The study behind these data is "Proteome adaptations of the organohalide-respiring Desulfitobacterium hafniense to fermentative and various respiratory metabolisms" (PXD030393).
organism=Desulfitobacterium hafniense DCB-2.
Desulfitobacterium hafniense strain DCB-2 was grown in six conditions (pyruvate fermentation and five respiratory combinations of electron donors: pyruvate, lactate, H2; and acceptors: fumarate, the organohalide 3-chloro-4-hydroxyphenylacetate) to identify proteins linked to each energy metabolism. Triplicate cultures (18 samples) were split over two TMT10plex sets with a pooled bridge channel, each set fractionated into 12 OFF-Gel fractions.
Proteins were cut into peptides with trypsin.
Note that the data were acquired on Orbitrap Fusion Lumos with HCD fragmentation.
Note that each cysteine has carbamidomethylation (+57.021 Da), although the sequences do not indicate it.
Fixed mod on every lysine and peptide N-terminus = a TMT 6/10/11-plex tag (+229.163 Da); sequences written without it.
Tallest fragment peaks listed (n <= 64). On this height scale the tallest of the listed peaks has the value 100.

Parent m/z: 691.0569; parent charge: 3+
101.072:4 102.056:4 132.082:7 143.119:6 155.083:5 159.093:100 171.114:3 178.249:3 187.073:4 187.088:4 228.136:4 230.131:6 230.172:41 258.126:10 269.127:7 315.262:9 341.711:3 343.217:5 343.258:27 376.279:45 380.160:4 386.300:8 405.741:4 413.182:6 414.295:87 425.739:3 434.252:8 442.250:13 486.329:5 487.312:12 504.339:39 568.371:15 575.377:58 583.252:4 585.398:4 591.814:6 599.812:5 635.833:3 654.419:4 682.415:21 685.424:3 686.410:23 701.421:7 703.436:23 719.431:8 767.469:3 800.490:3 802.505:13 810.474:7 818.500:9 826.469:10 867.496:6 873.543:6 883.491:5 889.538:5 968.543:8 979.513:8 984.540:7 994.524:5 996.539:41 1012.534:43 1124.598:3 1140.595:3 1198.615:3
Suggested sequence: LAPGNQGEW[+15.9949]AVQAQK, 0.65
Matched peaks: {"376.279": "y1", "504.339": "y2", "575.377": "y3", "703.436": "y4", "802.505": "y5", "873.543": "y6", "343.258": "b1", "414.295": "b2", "568.371": "b4", "682.415": "b5", "810.474": "b6", "867.496": "b7", "996.539": "b8", "1198.615": "b9", "486.329": "y2-H2O", "487.312": "y2-NH3", "685.424": "y4-H2O", "686.410": "y4-NH3", "979.513": "b8-NH3", "315.262": "a1", "386.300": "a2", "654.419": "a5", "968.543": "a8", "143.119": "int. AV-CO", "155.083": "int. PG", "171.114": "int. AV", "187.073": "int. GE", "228.136": "int. VQ", "269.127": "int. PGN", "583.252": "int. PGNQGE", "101.072": "immonium Q", "102.056": "immonium E", "159.093": "immonium W", "230.172": "intact tag"}